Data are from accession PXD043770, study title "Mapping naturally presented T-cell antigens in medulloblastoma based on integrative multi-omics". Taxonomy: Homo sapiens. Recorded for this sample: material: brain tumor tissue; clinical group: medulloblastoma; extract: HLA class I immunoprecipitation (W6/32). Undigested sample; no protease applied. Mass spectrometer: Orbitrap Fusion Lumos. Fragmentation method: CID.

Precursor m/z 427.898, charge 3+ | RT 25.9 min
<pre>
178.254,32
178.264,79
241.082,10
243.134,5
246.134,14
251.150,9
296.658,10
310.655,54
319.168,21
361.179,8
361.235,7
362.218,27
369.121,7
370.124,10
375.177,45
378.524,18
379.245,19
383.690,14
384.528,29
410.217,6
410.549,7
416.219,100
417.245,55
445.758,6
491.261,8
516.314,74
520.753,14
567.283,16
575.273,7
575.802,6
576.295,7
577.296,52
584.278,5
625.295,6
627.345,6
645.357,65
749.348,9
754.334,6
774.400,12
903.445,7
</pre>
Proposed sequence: KIHEEEVREL - confident
Elemental formula: C55H92N16O19
Explained intensity: 60%
Cleavages seen: 8 of 9
From protein: Glial fibrillary acidic protein (GFAP, P14136)
Location: 202-211
Taxon: Homo sapiens
Measured neutral mass: 1280.672 Da
Residues the ladder does not order: R8-E9
Ion assignments:
<pre>
178.254,32 ?
178.264,79 ?
241.082,10 ?
243.134,5 y2-18
246.134,14 b4-17^2
251.150,9 internal IH
296.658,10 ?
310.655,54 b5-17^2
319.168,21 b5^2
361.179,8 ?
361.235,7 b3-18
362.218,27 b3-17
369.121,7 ?
370.124,10 ?
375.177,45 b6-17^2
378.524,18 ?
379.245,19 b3
383.690,14 b6^2
384.528,29 ?
410.217,6 ?
410.549,7 ?
416.219,100 ?
417.245,55 y3
445.758,6 ?
491.261,8 b4-17
516.314,74 y4
520.753,14 y8^2
567.283,16 b9-17^2
575.273,7 ?
575.802,6 b9^2
576.295,7 ?
577.296,52 y9^2
584.278,5 ?
625.295,6 ?
627.345,6 y5-18
645.357,65 y5
749.348,9 b6-17
754.334,6 ?
774.400,12 y6
903.445,7 y7
</pre>